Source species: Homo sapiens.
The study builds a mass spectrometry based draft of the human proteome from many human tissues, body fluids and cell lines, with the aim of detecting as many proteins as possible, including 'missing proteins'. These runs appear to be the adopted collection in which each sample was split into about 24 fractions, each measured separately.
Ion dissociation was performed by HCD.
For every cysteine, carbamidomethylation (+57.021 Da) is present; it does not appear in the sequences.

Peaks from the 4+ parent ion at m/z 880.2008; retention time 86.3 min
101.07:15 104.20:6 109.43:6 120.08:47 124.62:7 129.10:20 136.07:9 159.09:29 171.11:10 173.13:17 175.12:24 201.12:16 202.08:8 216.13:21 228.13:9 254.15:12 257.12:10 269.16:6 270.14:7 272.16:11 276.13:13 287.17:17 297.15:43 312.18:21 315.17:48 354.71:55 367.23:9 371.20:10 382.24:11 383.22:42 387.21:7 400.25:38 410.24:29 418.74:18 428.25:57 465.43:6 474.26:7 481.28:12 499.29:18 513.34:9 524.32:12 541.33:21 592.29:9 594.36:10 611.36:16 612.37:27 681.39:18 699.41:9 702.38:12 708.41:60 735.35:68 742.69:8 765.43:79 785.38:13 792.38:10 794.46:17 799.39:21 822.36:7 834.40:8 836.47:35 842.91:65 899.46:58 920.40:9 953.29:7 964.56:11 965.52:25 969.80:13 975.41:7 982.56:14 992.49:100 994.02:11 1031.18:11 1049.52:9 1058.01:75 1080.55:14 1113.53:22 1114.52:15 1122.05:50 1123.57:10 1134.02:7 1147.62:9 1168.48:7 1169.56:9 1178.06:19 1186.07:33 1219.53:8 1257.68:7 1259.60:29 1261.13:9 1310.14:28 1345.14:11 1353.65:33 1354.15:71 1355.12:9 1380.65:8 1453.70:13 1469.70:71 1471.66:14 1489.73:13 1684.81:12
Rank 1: IGGSILASLSTFQQMWISKPEYDEAGPSIVHR, 0.99
Mods: none
Calculated monoisotopic mass: 3516.7711 Da
Bond coverage: 26 of 31
Source protein: Actin, gamma-enteric smooth muscle (ACTG2, P63267)
Precursor neutral mass: 3516.774 Da
Order taken from the database: I1-G2, P20-Y22, S28-V30
Explained peaks: 101.07 is Q immonium, 120.08 is F immonium, 136.07 is Y immonium, 159.09 is W immonium, 171.11 is b2, 173.13 is internal SI-CO, 175.12 is y1, 201.12 is internal SI, 202.08 is internal GGS, 216.13 is internal SK, 228.13 is b3, 254.15 is y4-NH3++, 257.12 is internal QQ, 272.16 is internal LAS, 276.13 is internal FQ, 287.17 is a4, 297.15 is b4-H2O, 312.18 is y2, 315.17 is b4, 354.71 is y6++, 383.22 is y7++, 400.25 is a5, 410.24 is b5-H2O, 418.74 is y8++, 428.25 is b5, 474.26 is y9-H2O++, 513.34 is a6, 541.33 is b6, 594.36 is b7-H2O, 611.36 is y5, 612.37 is b7, 681.39 is b8-H2O, 699.41 is b8, 708.41 is y6, 735.35 is y13++, 765.43 is y7, 794.46 is b9-H2O, 799.39 is y14++, 834.40 is y15-NH3++, 836.47 is y8, 842.91 is y15++, 899.46 is y16++, 965.52 is y9, 982.56 is b11-H2O, 992.49 is y17++, 1058.01 is y18++, 1080.55 is y10, 1113.53 is y19-NH3++, 1122.05 is y19++, 1147.62 is b12, 1186.07 is y20++, 1257.68 is b13-H2O, 1259.60 is y21++, 1310.14 is y22++, 1345.14 is y23-NH3++, 1353.65 is y23++, 1354.15 is y23++ M+1, 1453.70 is y25++, 1469.70 is y13, 1684.81 is y15